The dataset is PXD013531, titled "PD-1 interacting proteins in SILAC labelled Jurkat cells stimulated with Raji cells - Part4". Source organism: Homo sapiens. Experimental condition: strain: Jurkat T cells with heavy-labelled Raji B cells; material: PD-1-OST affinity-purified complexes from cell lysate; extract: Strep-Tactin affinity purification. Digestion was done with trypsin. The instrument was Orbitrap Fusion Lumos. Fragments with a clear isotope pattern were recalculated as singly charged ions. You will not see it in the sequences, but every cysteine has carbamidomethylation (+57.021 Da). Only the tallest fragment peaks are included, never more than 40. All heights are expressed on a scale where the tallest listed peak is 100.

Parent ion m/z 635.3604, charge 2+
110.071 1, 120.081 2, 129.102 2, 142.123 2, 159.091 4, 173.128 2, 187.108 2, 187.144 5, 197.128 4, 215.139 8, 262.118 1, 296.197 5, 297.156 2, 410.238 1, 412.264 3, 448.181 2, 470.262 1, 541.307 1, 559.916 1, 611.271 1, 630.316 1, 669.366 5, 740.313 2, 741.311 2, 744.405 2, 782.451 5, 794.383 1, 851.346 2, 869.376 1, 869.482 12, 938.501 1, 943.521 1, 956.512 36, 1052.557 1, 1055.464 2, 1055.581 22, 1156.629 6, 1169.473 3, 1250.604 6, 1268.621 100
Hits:
  LTVSSLQESGLK(+8.01) 99%
Modifications: a heavy SILAC label on K12 | Matched intensity: 44% | Bonds covered: 8 of 11 | Protein: Filamin-A (FLNA, P21333)
Ion assignments:
187.11: int VS
187.14: a_2
197.13: b_2-H2O
215.14: b_2
296.20: b_3-H2O
412.26: y_4
470.26: b_5-H2O
541.31: y_5
669.37: y_6
782.45: y_7
869.48: y_8
938.50: y_9-H2O
956.51: y_9
1055.58: y_10
1156.63: y_11